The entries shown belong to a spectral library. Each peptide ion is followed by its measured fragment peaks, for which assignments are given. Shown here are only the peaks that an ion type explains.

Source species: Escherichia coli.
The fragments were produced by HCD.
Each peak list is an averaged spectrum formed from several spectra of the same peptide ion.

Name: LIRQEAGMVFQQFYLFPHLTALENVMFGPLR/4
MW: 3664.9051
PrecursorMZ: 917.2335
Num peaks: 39
257.13 9 int. QQ
311.14 9 int. FY
442.28 36 y4
450.25 10 b8++
499.78 10 b9++
589.35 47 y5
701.37 14 b12++
711.42 9 b6
720.39 63 y6
768.44 21 b7
774.91 9 b13++
799.44 16 y14++
819.46 12 y7
839.45 10 y15-NH3++
847.96 41 y15++
871.49 12 a8
899.48 75 b8
921.50 17 y16++
933.50 25 y8
970.56 32 a9
998.55 100 b9
1059.57 24 y18++
1062.55 22 y9
1117.63 12 a10
1133.11 26 y19++
1145.62 44 b10
1175.63 18 y10
1188.63 20 y20-NH3++
1197.14 12 y20++
1246.67 28 y11
1252.66 13 y21-NH3++
1273.68 23 b11
1334.70 9 y22++
1347.72 45 y12
1401.74 9 b12
1460.80 24 y13
1597.87 9 y14
1694.92 54 y15
1842.00 9 y16
ID confidence: 99%

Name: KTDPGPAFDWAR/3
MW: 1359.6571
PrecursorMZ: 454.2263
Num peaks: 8
120.08 100 Imm-F
159.09 95 Imm-W
175.12 43 y1
432.24 26 y3
499.25 31 b5
547.26 21 y4
694.33 18 y5
765.37 13 y6
ID confidence: 99%

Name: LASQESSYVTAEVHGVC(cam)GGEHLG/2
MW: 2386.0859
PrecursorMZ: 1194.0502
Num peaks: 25
136.08 17 Imm-Y
185.13 26 b2
216.10 35 int. SQ
251.15 20 int. HL
287.14 11 int. ASQ
326.18 33 y3
416.18 17 int. ASQE
529.26 20 b5
569.27 16 y6
729.29 51 y7
848.37 20 b8-H2O
885.39 71 y9
947.44 20 b9-H2O
1022.45 91 y10
1101.99 15 y21++
1121.52 43 y11
1185.56 18 parent-NH3++
1250.55 40 y12
1321.60 27 y13
1422.65 100 y14
1502.71 23 b14
1521.71 53 y15
1684.77 32 y16
1771.79 15 y17
1772.82 20 y17 iso1
ID confidence: 99%